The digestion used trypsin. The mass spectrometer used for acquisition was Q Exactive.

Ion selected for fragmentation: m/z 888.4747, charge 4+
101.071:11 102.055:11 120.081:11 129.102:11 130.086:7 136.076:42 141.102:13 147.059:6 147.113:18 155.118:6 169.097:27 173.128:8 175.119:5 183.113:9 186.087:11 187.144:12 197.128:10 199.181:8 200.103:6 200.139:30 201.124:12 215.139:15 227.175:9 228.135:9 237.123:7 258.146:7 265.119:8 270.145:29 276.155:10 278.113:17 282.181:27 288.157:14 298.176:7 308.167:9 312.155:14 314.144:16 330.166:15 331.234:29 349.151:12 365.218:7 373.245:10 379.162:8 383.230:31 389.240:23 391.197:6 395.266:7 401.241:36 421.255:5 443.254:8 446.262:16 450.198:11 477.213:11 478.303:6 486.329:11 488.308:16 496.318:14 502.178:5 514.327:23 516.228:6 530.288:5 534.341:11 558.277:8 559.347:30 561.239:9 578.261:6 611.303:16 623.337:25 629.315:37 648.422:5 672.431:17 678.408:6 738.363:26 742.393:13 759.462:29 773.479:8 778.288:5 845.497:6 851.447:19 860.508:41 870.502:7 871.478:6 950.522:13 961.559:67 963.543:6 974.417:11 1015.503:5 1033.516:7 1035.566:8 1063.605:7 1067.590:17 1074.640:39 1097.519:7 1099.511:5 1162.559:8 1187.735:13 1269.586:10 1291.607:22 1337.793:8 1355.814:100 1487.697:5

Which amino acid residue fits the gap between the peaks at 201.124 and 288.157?
Between the peaks lies a gap of 87.033, matching serine (S), for which the residue mass is 87.032.

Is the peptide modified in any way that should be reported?
No reportable modification.

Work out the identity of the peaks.
* 147.11 = y1
* 276.16 = y2
* 389.24 = y3
* 488.31 = y4
* 559.35 = y5
* 672.43 = y6
* 759.46 = y7
* 860.51 = y8
* 961.56 = y9
* 1074.64 = y10
* 1187.74 = y11
* 1355.81 = y13
* 678.41 = y13^2
* 201.12 = b2
* 288.16 = b3
* 401.24 = b4
* 514.33 = b5
* 1033.52 = b10
* 1162.56 = b11
* 1291.61 = b12
* 129.10 = y1-18
* 130.09 = y1-17
* 258.15 = y2-18
* 1337.79 = y13-18
* 183.11 = b2-18
* 270.15 = b3-18
* 383.23 = b4-18
* 496.32 = b5-18
* 1015.50 = b10-18
* 173.13 = a2
* 373.25 = a4
* 486.33 = a5
* 141.10 = int PA-28
* 169.10 = int PA
* 186.09 = int NA
* 187.14 = int LT-28
* 197.13 = int LT-18
* 199.18 = int LI-28
* 200.10 = int AQ
* 215.14 = int LT
* 227.18 = int LI
* 237.12 = int TY-28
* 265.12 = int TY
* 278.11 = int YN
* 282.18 = int PAL
* 314.14 = int NAQ
* 349.15 = int YNA
* 379.16 = int TYN
* 395.27 = int PALL
* 450.20 = int TYNA
* 477.21 = int YNAQ
* 101.07 = immonium Q
* 102.06 = immonium E
* 120.08 = immonium F
* 136.08 = immonium Y

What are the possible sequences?
1. LSSLIFEGDAEELTLTYNAQPALLTTSIAVLEK	0.99

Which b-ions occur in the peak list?
b2, b3, b4, b5, b10, b11 and b12.

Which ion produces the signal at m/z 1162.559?
The m/z 1162.559 peak is b11, meaning the first 11 residues (LSSLIFEGDAE), charge 1+.

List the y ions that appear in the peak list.
y1, y2, y3, y4, y5, y6, y7, y8, y9, y10, y11 and y13.